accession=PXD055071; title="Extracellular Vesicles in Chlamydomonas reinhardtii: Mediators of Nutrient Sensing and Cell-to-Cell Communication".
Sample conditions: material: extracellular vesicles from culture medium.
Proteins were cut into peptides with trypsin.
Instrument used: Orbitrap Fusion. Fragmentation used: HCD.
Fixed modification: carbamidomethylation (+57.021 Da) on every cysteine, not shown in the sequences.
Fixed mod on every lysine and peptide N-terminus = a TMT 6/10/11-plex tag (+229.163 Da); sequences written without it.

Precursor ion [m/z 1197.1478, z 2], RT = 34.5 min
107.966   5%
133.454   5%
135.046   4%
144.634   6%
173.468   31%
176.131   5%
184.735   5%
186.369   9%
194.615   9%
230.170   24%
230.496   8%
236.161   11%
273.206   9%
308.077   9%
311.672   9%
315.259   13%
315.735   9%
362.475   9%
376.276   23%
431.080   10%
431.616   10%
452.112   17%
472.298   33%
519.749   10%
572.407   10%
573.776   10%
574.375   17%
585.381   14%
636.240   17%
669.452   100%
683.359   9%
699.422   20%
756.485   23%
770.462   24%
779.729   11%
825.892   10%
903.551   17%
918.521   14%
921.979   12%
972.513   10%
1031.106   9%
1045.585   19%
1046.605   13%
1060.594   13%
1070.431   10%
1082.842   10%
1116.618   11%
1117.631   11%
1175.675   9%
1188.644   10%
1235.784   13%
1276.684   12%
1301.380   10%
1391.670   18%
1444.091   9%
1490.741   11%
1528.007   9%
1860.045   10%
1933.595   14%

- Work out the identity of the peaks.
  230.170 → cleaved tag
315.259 → a1
376.276 → y1
472.298 → b2
572.407 → y3
585.381 → b3
669.452 → y4
699.422 → b4
756.485 → y5
770.462 → b5
903.551 → y6
1045.585 → b7
1116.618 → b8
1117.631 → y8
1188.644 → p-NH3(2+)
1391.670 → b10
1490.741 → b11

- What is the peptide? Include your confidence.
  1. IEINAFQACDVFSPPVK (confident)

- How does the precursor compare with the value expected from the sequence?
  The expected m/z is 1197.1506, making the error -2.3 ppm.

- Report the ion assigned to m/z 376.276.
  What appears at m/z 376.276 is y1, namely the last residue (K), charge 1+.